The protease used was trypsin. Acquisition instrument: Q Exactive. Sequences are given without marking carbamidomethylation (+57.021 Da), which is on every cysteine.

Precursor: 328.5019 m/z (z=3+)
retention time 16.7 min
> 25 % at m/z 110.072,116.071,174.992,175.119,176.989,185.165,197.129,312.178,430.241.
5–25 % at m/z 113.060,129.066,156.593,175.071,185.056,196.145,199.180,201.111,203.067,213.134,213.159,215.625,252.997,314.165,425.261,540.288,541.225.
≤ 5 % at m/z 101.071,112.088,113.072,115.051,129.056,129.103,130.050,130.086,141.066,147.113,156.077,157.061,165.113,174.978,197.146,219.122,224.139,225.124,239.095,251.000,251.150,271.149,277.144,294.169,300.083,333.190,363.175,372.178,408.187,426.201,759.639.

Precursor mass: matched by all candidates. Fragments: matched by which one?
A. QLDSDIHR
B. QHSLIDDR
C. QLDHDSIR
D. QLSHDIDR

A - QLDSDIHR. In terms of matched b and y ions, the counts are 7 for A, 1 for B, 2 for C and 1 for D.

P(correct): 0.99
Marked peaks: 175.12 -> y1; 312.18 -> y2; 156.59 -> y2(2+); 425.26 -> y3; 213.13 -> y3(2+); 540.29 -> y4; 314.17 -> y5(2+); 294.17 -> y2-H2O; 224.14 -> b2-H2O; 225.12 -> b2-NH3; 426.20 -> b4-H2O; 541.23 -> b5-H2O; 101.07 -> a1; 110.07 -> H immonium; 112.09 -> R-NH3 immonium